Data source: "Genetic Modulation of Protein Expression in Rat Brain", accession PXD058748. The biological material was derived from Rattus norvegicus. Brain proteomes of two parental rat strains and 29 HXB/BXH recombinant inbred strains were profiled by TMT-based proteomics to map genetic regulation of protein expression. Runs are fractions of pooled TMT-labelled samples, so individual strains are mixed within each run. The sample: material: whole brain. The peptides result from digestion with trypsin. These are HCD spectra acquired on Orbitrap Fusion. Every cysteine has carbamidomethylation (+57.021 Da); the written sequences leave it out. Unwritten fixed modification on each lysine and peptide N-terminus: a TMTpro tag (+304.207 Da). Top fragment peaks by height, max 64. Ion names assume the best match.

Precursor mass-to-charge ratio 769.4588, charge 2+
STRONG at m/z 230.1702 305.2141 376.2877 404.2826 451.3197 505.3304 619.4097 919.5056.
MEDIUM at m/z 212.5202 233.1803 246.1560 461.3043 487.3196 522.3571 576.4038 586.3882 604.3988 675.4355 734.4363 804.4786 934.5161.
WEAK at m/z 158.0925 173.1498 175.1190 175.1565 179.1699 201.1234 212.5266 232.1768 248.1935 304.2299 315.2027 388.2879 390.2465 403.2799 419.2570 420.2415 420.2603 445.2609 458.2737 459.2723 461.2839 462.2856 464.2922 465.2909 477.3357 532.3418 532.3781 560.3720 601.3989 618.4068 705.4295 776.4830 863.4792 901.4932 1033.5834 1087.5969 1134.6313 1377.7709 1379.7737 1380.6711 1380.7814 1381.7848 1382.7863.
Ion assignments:
451.32: y1
522.36: y2
619.41: y3
734.44: y4
863.48: y5
934.52: y6
1033.58: y7
1134.63: y8
404.28: b1
505.33: b2
604.40: b3
675.44: b4
804.48: b5
919.51: b6
1087.60: b8
601.40: y3-H2O
487.32: b2-H2O
586.39: b3-H2O
901.49: b6-H2O
376.29: a1
477.34: a2
576.40: a3
776.48: a5
201.12: TV internal
305.21: cleaved tag
First choice: VTVAEDPAK, probability 0.99
Mods: only the fixed ones | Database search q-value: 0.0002 | Precursor neutral mass: 1536.903 Da | Residues the ladder does not order: none